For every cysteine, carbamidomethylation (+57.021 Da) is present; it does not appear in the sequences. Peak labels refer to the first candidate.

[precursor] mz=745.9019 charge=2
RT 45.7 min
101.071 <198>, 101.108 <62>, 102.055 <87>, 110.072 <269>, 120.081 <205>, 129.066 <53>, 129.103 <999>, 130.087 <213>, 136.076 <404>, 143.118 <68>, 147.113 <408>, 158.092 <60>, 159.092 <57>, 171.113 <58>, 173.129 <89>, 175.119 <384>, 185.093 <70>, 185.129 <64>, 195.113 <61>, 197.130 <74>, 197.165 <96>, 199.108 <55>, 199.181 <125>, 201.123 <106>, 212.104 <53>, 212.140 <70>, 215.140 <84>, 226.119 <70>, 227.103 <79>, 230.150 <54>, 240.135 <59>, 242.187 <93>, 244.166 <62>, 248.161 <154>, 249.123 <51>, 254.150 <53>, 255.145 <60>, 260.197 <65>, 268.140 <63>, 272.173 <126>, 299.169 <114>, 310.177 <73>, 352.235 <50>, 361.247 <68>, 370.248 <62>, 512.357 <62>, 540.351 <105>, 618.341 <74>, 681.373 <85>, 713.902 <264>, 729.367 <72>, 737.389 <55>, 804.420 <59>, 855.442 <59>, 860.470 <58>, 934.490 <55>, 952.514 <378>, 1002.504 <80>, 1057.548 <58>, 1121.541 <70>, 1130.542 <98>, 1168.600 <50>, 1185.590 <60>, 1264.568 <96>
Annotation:
m/z 101.071: immonium Q
m/z 101.108: a1
m/z 102.055: immonium E
m/z 129.103: y1-H2O
m/z 130.087: y1-NH3
m/z 147.113: y1
m/z 230.150: y2-H2O
m/z 242.187: b2
m/z 248.161: y2
m/z 352.235: b3-H2O
m/z 361.247: y3
m/z 370.248: b3
m/z 618.341: y5
m/z 713.902: p-CH4SO(2+)
m/z 729.367: y6-H2O
m/z 737.389: p-NH3(2+)
m/z 855.442: b7-H2O
m/z 860.470: y7
m/z 1002.504: b8
m/z 1057.548: y9-CH4SO
m/z 1121.541: y9
m/z 1130.542: b9
Best hit: KLQNM(+15.99)LEEQLTK, probability 99%
Modified residues: oxidation on M5
Chemical formula: C63H111N17O22S
Theoretical neutral mass: 1489.7810 Da
Intensity explained: 43%
Bond coverage: 8 of 11
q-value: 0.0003
Source protein: GRIP1-associated protein 1 (GRIPAP1, Q4V328)
Organism: Homo sapiens
Precursor neutral mass: 1489.789 Da

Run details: Origin (species): Homo sapiens. VCaP cells lysed in 5% SDS, trypsin digestion (S-trap), high-pH reverse phase fractionation into 6 fractions, 2 h nanoLC-MS/MS on Q Exactive Plus, label-free quantification with MaxQuant. The sample: strain: VCaP; material: prostate cancer cell line. Proteins were proteolysed with trypsin. The peptide ions were fragmented by HCD; the mass spectrometer was Q Exactive Plus.